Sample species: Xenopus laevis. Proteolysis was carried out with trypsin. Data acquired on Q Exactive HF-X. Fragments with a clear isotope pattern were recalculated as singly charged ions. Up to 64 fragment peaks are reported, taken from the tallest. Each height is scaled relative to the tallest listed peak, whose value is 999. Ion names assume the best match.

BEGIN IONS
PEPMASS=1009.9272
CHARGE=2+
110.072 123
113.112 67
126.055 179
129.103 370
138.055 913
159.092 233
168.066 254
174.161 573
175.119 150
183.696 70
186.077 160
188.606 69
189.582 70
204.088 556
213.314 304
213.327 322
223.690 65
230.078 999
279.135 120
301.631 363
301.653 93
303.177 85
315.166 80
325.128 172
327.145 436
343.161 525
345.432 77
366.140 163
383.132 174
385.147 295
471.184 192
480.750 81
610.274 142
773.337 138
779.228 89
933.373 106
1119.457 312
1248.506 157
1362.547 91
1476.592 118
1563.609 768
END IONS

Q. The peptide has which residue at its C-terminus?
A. That is arginine (R).

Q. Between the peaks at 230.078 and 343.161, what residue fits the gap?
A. With a residue mass of 113.084, leucine or isoleucine (L/I) matches the gap of 113.083.

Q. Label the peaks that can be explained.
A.
175.119 y(1)
303.177 y(2)
610.274 y(4)
773.337 y(5)
933.373 y(6)
1119.457 y(7)
1248.506 y(8)
1362.547 y(9)
1476.592 y(10)
1563.609 y(11)
230.078 b(2)
343.161 b(3)
315.166 a(3)
159.092 immonium W

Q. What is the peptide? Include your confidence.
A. DNLISNNEWC(+57.02)YC(+57.02)FQR - almost certain

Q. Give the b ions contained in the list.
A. b2 and b3.